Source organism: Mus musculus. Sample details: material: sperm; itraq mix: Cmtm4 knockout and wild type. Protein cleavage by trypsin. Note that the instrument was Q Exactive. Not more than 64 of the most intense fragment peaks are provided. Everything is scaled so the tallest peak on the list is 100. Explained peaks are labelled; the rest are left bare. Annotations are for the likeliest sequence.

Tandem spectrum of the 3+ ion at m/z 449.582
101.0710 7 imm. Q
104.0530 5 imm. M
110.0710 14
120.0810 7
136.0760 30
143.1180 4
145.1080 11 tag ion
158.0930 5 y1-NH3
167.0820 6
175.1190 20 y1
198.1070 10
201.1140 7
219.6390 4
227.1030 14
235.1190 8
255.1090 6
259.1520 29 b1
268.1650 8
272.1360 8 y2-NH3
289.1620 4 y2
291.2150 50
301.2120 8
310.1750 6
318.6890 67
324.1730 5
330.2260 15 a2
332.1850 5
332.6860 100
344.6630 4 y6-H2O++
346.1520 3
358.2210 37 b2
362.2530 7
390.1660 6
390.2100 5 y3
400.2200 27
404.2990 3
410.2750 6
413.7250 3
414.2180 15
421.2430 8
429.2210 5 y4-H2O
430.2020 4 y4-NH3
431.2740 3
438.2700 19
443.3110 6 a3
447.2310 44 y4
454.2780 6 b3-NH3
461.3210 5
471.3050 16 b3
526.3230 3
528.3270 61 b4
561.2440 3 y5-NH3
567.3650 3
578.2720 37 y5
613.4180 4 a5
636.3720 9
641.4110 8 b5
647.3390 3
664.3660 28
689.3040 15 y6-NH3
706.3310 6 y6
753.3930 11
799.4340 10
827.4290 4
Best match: [iTRAQ4plex]-NVIGLQMGTNR
Match confidence: 99%
Modifications: an iTRAQ 4-plex tag on the N-terminus
Theoretical neutral mass: 1345.7258 Da
Backbone bonds with an ion: 10 of 10
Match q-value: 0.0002
Protein: Transgelin-2 (Tagln2, Q9WVA4)
Measured neutral mass: 1345.724 Da